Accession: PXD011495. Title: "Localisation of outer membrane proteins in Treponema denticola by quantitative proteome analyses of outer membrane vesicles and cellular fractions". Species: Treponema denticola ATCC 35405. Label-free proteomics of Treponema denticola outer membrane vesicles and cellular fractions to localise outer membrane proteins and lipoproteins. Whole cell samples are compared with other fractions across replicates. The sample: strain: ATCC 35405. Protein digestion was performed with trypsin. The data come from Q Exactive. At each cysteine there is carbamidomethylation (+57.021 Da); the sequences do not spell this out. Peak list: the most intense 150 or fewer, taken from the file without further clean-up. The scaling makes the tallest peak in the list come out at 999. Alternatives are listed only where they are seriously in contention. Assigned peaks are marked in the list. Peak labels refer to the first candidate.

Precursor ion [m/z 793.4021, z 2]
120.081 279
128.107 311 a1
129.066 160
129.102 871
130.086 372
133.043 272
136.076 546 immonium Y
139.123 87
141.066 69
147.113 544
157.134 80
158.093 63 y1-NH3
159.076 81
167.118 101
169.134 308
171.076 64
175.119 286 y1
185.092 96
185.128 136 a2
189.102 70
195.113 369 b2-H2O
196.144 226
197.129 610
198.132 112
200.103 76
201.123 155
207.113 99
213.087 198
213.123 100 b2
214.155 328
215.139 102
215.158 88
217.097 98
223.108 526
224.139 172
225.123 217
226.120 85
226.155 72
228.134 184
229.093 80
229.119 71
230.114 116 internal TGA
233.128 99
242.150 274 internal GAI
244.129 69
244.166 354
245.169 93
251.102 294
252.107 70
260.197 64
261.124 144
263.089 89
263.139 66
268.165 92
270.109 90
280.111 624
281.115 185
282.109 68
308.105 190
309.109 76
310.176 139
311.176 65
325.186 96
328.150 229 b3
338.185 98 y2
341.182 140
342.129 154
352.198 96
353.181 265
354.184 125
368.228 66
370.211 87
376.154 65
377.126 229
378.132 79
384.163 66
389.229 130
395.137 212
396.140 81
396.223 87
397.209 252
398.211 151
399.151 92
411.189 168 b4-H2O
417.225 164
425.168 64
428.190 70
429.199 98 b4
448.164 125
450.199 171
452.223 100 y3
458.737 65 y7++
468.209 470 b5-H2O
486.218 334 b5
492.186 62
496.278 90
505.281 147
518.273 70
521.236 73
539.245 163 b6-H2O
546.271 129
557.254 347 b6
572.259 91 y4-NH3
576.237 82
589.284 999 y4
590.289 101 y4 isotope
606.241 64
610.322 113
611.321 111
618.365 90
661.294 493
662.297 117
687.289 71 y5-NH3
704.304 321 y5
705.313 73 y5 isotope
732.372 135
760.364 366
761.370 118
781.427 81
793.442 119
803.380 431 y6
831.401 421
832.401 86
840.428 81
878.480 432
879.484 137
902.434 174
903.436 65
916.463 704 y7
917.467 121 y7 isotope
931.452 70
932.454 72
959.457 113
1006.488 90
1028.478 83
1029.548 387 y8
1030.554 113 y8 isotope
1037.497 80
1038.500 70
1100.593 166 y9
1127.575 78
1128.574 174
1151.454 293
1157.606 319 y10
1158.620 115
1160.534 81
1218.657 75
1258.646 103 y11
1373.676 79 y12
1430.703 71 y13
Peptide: [Acetyl]-LGDTGAILVDHNYR [75%]; alternatively anything else [25%]
Observed mass: 1584.790 Da